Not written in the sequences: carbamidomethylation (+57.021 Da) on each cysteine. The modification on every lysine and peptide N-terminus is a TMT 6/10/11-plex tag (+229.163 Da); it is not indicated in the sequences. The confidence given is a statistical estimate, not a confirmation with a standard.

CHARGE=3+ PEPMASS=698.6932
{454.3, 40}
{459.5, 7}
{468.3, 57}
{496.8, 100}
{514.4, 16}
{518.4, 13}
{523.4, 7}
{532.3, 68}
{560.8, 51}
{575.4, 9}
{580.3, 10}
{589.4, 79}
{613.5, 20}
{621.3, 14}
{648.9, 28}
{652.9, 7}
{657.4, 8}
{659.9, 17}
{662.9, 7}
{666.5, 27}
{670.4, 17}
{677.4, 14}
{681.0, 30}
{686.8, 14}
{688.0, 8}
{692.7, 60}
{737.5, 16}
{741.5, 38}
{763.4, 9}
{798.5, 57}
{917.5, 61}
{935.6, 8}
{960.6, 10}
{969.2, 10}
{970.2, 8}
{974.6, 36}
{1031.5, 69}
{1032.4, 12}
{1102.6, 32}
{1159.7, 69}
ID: AAAAVGAGHGAGGPGAASSSGGAR (very strong, 99%)
Mods: only the fixed ones | Theoretical neutral mass: 2093.0565 Da | Error: +0.6 ppm | Cleavages seen: 14 of 23 | Protein match: Solute carrier family 35 member E1 (SLC35E1, Q96K37) | Location: 2-25 | Order taken from the database: A1-A2, P14-G15, S18-A23
Peaks accounted for: {"b9 2+": 468.3, "b10 2+": 496.8, "b4": 514.4, "b11-H2O 2+": 523.4, "b11 2+": 532.3, "b12 2+": 560.8, "y22 3+": 575.4, "y15 2+": 580.3, "b13 2+": 589.4, "b5": 613.5, "y7": 621.3, "y16 2+": 648.9, "b15-H2O 2+": 657.4, "b15 2+": 666.5, "b6": 670.4, "y17 2+": 677.4, "prec-H2O 3+": 692.7, "b17 2+": 737.5, "b7 or y19 2+": 741.5, "y9": 763.4, "b8": 798.5, "y11": 917.5, "b9": 935.6, "b23 2+": 960.6, "y12": 974.6, "y13": 1031.5, "y13 13C": 1032.4, "y14": 1102.6, "y15": 1159.7}

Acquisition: Species of origin: Homo sapiens. The sample: run type: fraction series; strain: Jurkat; material: cells; health: T-cell acute lymphoblastic leukemia cell line; time: 4 hours; tmt channels: vehicle (DMSO) x3, ALV1 1 µM, ALV2 1 µM; fraction: 22. Peptides were generated by digestion with trypsin. Instrument: Orbitrap Fusion Lumos, CID. Fragment masses are of low resolution, good to about 0.5 m/z.